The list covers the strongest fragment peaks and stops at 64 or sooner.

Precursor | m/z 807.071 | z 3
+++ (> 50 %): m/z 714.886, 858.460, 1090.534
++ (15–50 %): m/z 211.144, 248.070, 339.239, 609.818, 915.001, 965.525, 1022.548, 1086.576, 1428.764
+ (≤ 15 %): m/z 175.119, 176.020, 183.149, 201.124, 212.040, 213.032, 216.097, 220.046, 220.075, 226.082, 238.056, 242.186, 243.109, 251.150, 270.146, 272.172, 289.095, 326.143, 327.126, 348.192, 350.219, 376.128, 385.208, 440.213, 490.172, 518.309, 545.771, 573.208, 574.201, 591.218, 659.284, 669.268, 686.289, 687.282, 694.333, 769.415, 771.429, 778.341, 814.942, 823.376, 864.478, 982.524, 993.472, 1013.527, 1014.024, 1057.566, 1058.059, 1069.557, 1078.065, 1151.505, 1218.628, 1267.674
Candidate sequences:
1. SC[+57.0215]QNTISSIPLKPGLEGYAMPR (probable, 90%)
Calculated mass: 2418.2036 Da
Matched intensity: 82%
Bonds covered: 15 of 21
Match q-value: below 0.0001
Protein's organism: Nematostella vectensis
Fragment assignments:
y10: 1090.53
y13 2+: 714.89
y16 2+: 858.46
y13: 1428.76
internal PLK: 339.24
b2: 248.07
y17 2+: 915.00
y11 2+: 609.82
y19 2+: 1022.55
y18 2+: 965.53
y20 2+: 1086.58
internal IP: 211.14
y10 2+: 545.77
y6: 694.33
internal IP-CO: 183.15
b5-H2O: 573.21
b5: 591.22
y20-NH3 2+: 1078.07
y15 2+: 814.94
y14 2+: 771.43
y19-NH3 2+: 1014.02
b6-H2O: 686.29
b3: 376.13
internal QN: 243.11
y7: 823.38
internal LK: 242.19
b6-NH3: 687.28
b4: 490.17
y11: 1218.63
y9: 993.47
a2: 220.08
y2: 272.17
internal C[+57.0215]Q: 289.10
y1: 175.12
internal NT: 216.10
internal IS: 201.12
internal SSIP: 385.21

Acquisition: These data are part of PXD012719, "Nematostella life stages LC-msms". Source species: Nematostella vectensis. Cleaved with trypsin. Acquisition: HCD on Q Exactive.